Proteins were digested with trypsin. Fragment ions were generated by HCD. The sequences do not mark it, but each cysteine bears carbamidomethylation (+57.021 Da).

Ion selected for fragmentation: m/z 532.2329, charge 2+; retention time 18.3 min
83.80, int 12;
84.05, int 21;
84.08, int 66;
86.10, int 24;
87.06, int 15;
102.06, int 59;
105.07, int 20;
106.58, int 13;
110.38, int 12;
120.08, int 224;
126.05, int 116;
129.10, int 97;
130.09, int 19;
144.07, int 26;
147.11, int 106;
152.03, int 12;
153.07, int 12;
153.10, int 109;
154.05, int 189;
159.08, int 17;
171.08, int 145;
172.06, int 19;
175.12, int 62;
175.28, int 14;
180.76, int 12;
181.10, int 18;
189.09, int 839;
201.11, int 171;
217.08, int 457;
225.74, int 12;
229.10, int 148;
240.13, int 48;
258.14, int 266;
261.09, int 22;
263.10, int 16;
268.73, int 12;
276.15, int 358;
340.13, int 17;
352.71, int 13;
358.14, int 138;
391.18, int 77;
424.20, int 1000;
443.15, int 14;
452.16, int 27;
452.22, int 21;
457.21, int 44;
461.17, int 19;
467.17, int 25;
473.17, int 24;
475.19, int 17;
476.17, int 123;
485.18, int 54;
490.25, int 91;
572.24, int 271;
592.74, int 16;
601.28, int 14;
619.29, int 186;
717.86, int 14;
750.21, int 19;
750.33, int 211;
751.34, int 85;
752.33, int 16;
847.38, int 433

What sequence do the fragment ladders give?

Converting the precursor at m/z 532.2329 (2+) to neutral mass gives 1062.451 Da.

The y series is read from the C-terminus and starts from water plus a proton (19.018):
y1 147.11: +128.09 = K
y2 276.15: +129.04 = E
y3 391.18: +115.03 = D
y4 490.25: +99.07 = V
y5 619.29: +129.04 = E
y6 750.33: +131.04 = M
y7 847.38: +97.05 = P
Step from the final y ion to the whole peptide (MH+): 216.08 = a gap that may be D + T, or E + S (this step gives no order)

Reading, N- to C-terminus: [gap 216.08]PMEVDEK (unresolved stretches are given as masses).

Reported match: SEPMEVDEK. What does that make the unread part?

Gap 216.08 -> SE (216.075)
Its calculated mass is 1062.454 Da, and the precursor gives 1062.451.

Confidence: 99%
Peak assignments:
y1	147.11
y2	276.15
y3	391.18
y4	490.25
y5	619.29
y6	750.33
y7	847.38
y7 2+	424.20
b2	217.08
y1-H2O	129.10
y1-NH3	130.09
y2-H2O	258.14
y5-H2O	601.28
a2	189.09
int PM-CO	201.11
int PM	229.10
int ME	261.09
int EPM-H2O	340.13
int EPM	358.14
int PMEV	457.21
int MEVD	475.19
int PMEVD	572.24
Imm-E-H2O	84.05
Imm-K-NH3	84.08
Imm-E	102.06